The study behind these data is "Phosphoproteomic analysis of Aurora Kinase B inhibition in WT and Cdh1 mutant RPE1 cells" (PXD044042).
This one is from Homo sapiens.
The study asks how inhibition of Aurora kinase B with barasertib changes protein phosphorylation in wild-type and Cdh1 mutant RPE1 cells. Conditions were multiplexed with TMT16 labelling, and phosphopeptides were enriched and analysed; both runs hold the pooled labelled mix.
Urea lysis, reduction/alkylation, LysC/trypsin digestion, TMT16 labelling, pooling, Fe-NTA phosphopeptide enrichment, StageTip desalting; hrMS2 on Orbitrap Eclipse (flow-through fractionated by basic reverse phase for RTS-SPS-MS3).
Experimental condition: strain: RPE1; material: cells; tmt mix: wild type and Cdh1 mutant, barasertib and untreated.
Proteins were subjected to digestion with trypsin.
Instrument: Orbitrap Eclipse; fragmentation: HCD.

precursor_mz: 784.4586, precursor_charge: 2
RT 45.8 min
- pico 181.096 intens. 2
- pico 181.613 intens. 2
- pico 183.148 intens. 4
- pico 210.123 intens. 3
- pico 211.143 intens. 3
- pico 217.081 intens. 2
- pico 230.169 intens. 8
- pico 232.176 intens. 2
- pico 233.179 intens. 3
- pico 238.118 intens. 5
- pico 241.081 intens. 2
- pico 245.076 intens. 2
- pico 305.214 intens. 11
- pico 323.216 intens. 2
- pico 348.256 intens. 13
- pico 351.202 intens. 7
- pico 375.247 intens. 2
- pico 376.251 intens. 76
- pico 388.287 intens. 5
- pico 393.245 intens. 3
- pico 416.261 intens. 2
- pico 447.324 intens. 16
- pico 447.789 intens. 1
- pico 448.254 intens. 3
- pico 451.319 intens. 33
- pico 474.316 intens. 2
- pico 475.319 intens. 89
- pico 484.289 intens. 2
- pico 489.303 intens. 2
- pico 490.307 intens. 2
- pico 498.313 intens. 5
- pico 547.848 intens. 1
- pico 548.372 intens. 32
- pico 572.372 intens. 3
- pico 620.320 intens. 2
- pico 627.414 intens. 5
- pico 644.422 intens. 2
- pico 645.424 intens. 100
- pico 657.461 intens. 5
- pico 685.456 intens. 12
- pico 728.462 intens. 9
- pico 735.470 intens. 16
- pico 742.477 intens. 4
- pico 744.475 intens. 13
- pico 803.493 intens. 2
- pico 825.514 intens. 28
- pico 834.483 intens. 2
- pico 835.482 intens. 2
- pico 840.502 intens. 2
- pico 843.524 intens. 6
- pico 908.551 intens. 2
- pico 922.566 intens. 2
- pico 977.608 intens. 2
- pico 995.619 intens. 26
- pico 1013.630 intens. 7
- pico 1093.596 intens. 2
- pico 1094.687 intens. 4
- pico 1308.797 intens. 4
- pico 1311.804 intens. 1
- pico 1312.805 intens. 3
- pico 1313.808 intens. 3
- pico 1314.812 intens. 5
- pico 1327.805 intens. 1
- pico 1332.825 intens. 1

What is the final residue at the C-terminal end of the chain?
It is lysine (K).

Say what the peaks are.
| m/z | ion |
|---|---|
| 451.319 | y1 +K(tmtpro) |
| 548.372 | y2 +P |
| 645.424 | y3 +P |
| 1093.596 | y7 |
| 376.251 | b1 +(tmtpro)-A |
| 475.319 | b2 +V |
| 572.372 | b3 +P |
| 685.456 | b4 +I |
| 742.477 | b5 +G |
| 627.414 | y3-H2O |
| 728.462 | y4-H3PO4 |
| 393.245 | y5-H3PO4^2+ |
| 995.619 | y7-H3PO4 |
| 498.313 | y7-H3PO4^2+ |
| 1094.687 | y8-H3PO4 |
| 547.848 | y8-H3PO4^2+ |
| 825.514 | b6-H3PO4 |
| 922.566 | b7-H3PO4 |
| 348.256 | a1 |
| 447.324 | a2 |
| 657.461 | a4 |
| 735.470 | precursor-H3PO4^2+ |
| 183.148 | int PI-CO |
| 211.143 | int PI |
| 305.214 | whole tag |

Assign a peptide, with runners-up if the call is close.
1) (tmtpro)-AVPIGT(ph)PPK(tmtpro), probability 99%

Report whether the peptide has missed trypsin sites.
None.